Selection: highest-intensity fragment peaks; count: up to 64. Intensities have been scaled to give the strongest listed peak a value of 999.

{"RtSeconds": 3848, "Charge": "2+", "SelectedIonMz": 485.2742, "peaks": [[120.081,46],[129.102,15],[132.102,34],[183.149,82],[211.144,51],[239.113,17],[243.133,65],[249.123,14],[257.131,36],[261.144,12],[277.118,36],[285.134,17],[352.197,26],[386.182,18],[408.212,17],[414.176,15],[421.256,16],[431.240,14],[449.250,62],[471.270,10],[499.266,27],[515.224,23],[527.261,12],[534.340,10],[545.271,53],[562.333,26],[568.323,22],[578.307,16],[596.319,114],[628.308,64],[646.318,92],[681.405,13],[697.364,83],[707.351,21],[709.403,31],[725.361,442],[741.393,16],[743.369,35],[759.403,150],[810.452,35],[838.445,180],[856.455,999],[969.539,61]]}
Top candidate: LPLTHFEL
Est. probability: 99%
Modified residues: none | Chemical formula: C47H72N10O12 | Theoretical neutral mass: 968.5331 Da | Mass error: +0.8 ppm | Explained intensity: 91% | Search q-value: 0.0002 | Protein: 26S proteasome regulatory subunit 6B (PSMC4, P43686) | Location: 183-190 | Order not fixed by the main ion series: none
Fragment matches:
imm(F): 120.081
y1: 132.102
a2: 183.149
b2: 211.144
internal TH: 239.113
y2-H2O: 243.133
internal FE-CO: 249.123
y2: 261.144
internal FE: 277.118
internal HF: 285.134
internal LTH: 352.197
internal THF: 386.182
y3: 408.212
internal HFE: 414.176
internal PLTH: 449.250
internal LTHF: 499.266
internal THFE: 515.224
y4-H2O: 527.261
a5: 534.340
y4: 545.271
b5: 562.333
internal PLTHF: 596.319
y5-H2O: 628.308
y5: 646.318
a6: 681.405
b6: 709.403
internal PLTHFE: 725.361
y6-H2O: 741.393
y6: 759.403
a7: 810.452
b7: 838.445
y7: 856.455
parent: 969.539

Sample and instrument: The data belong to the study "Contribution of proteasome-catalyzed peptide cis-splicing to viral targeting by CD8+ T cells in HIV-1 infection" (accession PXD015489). The biological source of the sample is Homo sapiens. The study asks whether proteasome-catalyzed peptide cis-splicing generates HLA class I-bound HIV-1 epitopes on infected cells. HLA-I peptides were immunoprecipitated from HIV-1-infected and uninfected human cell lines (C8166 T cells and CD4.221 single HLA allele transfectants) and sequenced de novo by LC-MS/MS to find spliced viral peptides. Recorded for this sample: strain: C8166; material: T cell line cells; treatment: uninfected; extract: HLA class I-bound peptides (W6/32 immunoprecipitation). Was there a digestion step? No, the peptides were measured without protease treatment. Spectra were acquired on Orbitrap Fusion Lumos.